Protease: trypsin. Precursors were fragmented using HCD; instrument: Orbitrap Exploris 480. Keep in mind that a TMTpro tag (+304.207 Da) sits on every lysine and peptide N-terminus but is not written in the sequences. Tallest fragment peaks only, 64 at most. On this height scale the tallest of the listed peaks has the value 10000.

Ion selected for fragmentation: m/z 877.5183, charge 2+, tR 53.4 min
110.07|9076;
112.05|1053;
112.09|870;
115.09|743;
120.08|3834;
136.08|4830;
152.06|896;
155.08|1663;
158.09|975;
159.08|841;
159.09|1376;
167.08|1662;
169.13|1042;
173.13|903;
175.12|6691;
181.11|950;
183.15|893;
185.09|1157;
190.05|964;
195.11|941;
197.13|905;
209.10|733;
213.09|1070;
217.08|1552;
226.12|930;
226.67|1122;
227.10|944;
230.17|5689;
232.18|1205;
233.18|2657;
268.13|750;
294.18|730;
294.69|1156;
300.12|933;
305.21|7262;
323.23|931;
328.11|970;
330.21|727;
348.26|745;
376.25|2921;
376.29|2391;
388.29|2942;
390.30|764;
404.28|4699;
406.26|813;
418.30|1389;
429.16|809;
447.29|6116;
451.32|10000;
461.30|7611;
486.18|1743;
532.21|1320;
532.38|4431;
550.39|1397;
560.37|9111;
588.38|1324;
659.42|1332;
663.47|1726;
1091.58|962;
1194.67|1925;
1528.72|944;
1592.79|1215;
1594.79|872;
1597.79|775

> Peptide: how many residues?
Residues: 11.

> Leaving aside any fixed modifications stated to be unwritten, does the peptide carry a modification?
None to report.

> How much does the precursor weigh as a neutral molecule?
Using (m/z − 1.00728) × 2, the mass is 1753.022 Da.

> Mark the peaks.
305.21 is intact tag; 376.29 is a1; 404.28 is b1; 451.32 is y1; 461.30 is b2; 532.21 is int PSTMD; 532.38 is a3; 550.39 is y2; 560.37 is b3; 663.47 is y3; 1091.58 is b8; 1194.67 is y8

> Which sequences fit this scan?
VGVPSTMDLVK
Confidence: confident, 99%

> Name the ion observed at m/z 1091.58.
It is b8 at m/z 1091.58: the first 8 residues (VGVPSTMD), charge 1+.